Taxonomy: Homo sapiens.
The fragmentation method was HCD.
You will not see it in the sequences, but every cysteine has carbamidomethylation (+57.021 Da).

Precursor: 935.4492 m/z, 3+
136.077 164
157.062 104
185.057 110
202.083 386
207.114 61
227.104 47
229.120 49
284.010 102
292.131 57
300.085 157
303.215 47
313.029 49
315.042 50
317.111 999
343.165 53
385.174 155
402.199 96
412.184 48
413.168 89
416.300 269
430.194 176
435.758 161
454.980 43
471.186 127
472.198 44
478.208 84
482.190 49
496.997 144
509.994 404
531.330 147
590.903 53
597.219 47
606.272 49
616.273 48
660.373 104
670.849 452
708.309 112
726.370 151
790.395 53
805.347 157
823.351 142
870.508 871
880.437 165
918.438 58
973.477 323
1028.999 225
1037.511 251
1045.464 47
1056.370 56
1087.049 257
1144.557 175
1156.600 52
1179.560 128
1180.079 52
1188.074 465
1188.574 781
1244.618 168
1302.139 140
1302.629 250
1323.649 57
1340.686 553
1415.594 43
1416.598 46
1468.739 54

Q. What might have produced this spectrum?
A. SNDLSDVQWYQQPSNGDPLEDIRK (confidence 0.99)

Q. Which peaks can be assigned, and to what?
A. 303.215 = y2 | 416.300 = y3 | 531.330 = y4 | 660.373 = y5 | 870.508 = y7 | 435.758 = y7^2 | 1156.600 = y10 | 1340.686 = y12 | 670.849 = y12^2 | 1468.739 = y13 | 880.437 = y15^2 | 973.477 = y16^2 | 1037.511 = y17^2 | 1087.049 = y18^2 | 1144.557 = y19^2 | 1188.074 = y20^2 | 1244.618 = y21^2 | 1302.139 = y22^2 | 202.083 = b2 | 317.111 = b3 | 430.194 = b4 | 1045.464 = b9 | 1323.649 = y12-NH3 | 726.370 = y13-NH3^2 | 790.395 = y14-NH3^2 | 1028.999 = y17-NH3^2 | 1179.560 = y20-NH3^2 | 185.057 = b2-NH3 | 300.085 = b3-NH3 | 412.184 = b4-H2O | 413.168 = b4-NH3 | 402.199 = a4 | 229.120 = int(DL) | 292.131 = int(YQ) | 343.165 = int(NDL) | 471.186 = int(PSNGD) | 478.208 = int(QWY) | 606.272 = int(QWYQ) | 136.077 = Imm-Y | 1188.574 = y20^2 M+1

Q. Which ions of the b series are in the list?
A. b2, b3, b4 and b9.

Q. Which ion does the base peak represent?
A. At m/z 317.111: b3, corresponding to the first 3 residues (SND), charge 1+.

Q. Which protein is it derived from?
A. Interleukin-18 receptor accessory protein (IL18RAP, O95256), residues 76 to 99.

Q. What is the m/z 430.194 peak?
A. It is b4 at m/z 430.194: the first 4 residues (SNDL), charge 1+.